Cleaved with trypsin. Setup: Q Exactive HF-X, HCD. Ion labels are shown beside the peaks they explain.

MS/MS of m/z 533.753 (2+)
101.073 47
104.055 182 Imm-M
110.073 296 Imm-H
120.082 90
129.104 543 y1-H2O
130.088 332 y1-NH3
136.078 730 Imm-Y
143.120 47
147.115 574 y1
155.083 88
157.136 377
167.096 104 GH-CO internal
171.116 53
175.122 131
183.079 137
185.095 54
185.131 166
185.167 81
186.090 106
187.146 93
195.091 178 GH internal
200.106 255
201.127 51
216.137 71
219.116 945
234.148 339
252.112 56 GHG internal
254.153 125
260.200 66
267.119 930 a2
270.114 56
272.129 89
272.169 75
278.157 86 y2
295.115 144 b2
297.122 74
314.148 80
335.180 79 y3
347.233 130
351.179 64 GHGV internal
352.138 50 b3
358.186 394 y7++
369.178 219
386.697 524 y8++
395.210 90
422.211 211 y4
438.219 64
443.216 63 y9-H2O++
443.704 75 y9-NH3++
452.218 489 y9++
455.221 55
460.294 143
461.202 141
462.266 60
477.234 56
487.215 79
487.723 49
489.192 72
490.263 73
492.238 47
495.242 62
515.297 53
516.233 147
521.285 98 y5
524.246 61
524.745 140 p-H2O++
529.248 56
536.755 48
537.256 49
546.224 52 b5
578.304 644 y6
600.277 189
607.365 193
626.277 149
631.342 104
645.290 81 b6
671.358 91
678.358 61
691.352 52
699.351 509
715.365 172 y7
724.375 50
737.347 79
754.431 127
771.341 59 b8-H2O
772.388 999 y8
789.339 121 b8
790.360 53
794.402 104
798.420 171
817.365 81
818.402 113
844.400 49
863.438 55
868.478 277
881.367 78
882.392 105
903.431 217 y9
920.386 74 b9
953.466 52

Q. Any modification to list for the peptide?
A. No modification to report.

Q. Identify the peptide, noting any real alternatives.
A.
1. YMGHGVSGMK: 0.99